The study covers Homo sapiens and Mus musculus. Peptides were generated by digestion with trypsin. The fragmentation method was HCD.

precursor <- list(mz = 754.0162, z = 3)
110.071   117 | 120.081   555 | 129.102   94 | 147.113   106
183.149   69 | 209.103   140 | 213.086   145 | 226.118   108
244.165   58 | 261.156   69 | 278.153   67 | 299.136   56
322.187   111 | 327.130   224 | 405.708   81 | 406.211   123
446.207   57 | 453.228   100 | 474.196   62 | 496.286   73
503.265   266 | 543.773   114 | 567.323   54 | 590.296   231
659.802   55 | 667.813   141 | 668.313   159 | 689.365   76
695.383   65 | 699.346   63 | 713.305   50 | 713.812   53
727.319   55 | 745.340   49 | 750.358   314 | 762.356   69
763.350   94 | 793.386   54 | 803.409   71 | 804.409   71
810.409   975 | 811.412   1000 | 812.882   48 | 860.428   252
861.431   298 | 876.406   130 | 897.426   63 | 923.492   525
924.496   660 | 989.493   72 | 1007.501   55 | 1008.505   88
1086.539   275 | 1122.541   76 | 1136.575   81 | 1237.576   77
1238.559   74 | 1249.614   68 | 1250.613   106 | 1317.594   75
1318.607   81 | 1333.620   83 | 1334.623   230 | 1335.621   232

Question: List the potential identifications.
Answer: AHIMPAEFSSCPLNSDEAVNK, 99%

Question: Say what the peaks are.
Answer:
110.07	H immonium
120.08	F immonium
129.10	y1-H2O
147.11	y1
209.10	b2
261.16	y2
322.19	b3
453.23	b4
543.77	y10++
745.34	y7-NH3
750.36	b7
762.36	y7
876.41	y8
897.43	b8
989.49	y9
1086.54	y10